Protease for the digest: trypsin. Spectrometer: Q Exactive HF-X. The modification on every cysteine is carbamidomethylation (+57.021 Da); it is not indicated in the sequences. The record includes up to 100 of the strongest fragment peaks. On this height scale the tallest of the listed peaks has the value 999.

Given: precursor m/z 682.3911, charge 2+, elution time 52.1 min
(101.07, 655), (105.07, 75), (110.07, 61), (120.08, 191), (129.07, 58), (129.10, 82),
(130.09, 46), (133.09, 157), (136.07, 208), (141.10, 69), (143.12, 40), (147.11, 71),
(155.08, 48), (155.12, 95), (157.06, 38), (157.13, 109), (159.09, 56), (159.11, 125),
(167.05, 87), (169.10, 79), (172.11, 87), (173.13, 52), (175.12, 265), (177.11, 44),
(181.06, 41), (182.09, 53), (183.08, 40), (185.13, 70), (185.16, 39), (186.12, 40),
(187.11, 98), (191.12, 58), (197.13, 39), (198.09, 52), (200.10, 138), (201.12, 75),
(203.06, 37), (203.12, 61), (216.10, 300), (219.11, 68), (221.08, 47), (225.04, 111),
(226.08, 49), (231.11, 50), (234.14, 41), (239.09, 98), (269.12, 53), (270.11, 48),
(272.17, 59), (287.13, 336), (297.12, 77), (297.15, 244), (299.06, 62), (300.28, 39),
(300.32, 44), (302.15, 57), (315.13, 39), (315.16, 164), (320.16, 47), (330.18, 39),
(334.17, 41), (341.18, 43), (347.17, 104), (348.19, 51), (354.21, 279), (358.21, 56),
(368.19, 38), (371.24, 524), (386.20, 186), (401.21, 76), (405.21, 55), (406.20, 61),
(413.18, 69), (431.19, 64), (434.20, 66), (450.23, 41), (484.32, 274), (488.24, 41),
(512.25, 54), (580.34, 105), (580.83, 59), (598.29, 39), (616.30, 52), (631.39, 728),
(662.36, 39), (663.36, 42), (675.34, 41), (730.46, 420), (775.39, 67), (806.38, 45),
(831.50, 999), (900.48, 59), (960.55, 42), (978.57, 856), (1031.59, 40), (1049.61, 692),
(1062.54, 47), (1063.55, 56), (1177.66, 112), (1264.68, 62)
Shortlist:
- VSQAFTVFLPVR (confidence 99%)
Modified residues: none
Molecular formula: C65H102N16O16
Explained intensity: 70%
Cleavages seen: 9 of 11
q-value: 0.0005
Residues the ladder does not order: V1-S2, P10-V11
Marked peaks: 175.12 y1, 371.24 y3, 484.32 y4, 631.39 y5, 730.46 y6, 831.50 y7, 978.57 y8, 1049.61 y9, 1177.66 y10, 187.11 b2, 315.16 b3, 386.20 b4, 354.21 y3-NH3, 960.55 y8-H2O, 169.10 b2-H2O, 297.15 b3-H2O, 368.19 b4-H2O, 616.30 b6-H2O, 159.11 a2, 358.21 a4, 172.11 int QA-CO, 173.13 int TV-CO, 191.12 int AF-CO, 197.13 int PV, 198.09 int SQ-H2O, 200.10 int QA, 201.12 int TV, 216.10 int SQ, 219.11 int AF, 269.12 int SQA-H2O, 287.13 int SQA, 302.15 int AFT-H2O, 320.16 int AFT, 330.18 int FTV-H2O, 347.17 int QAF, 348.19 int FTV, 434.20 int SQAF, 101.07 immonium Q, 120.08 immonium F